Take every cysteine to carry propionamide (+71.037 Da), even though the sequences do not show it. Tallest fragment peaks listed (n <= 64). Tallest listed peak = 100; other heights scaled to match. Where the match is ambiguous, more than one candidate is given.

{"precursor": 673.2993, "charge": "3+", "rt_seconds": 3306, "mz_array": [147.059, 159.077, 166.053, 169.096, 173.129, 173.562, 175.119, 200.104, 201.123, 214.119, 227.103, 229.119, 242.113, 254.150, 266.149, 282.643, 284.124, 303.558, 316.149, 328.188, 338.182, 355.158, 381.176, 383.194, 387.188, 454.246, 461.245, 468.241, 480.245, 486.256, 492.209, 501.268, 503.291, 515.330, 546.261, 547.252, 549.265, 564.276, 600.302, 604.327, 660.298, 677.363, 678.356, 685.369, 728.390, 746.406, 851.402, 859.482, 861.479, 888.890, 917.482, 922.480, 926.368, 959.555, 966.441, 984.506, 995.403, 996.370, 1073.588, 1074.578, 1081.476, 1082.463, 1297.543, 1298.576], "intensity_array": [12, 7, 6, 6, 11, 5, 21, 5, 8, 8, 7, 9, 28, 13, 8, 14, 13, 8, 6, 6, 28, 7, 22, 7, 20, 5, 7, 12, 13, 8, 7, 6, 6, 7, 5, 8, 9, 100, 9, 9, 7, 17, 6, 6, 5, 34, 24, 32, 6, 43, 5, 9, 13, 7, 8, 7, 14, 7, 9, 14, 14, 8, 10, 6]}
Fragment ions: 175.119 is y1 +R | 338.182 is y2 +Y | 564.276 is y4 +PE | 282.643 is y4^2+ | 677.363 is y5 +L | 851.402 is y6 +C | 966.441 is y7 +D | 1081.476 is y8 +D | 1297.543 is y10 +SE | 888.890 is y15^2+ | 242.113 is b2 +(+42.01)-AQ | 546.261 is y4-H2O | 547.252 is y4-NH3 | 214.119 is a2 | 169.096 is internal PA | 227.103 is internal PE | 266.149 is internal PPA | 284.124 is internal PAD | 316.149 is internal VSE | 381.176 is internal PPAD | 383.194 is internal PADV | 480.245 is internal PPADV
Peptide candidates:
- (+42.01)-AQPPADVSEDDCLPEYR	0.99
PTMs: acetylation on the N-terminus
Molecular formula: C85H128N22O33S
Calculated mass: 2016.8735 Da
Mass error: +1.3 ppm
Explained intensity: 51%
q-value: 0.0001
Taxon: Bos taurus
Precursor neutral mass: 2016.876 Da
Order not fixed by the main ion series: A1-Q2, P3-V7, S8-E9, P14-E15
Apparently also in the isolation window: ASIDVIAATENIK (2+), giving 159.077 is b2 | 387.188 is b4 | 486.256 is b5 | 604.327 is y5 | 746.406 is y7 | 1073.588 is y10

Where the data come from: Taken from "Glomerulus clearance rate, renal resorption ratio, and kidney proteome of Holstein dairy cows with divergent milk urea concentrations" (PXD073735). Sample origin: Bos taurus. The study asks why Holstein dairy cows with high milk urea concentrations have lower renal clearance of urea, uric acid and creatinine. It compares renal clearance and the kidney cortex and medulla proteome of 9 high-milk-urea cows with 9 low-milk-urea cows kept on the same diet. Experimental condition: strain: German Holstein; material: kidney cortex and medulla; medium: total mixed ration, 15% crude protein. Digestion protease: trypsin. Spectra were acquired on Q Exactive HF.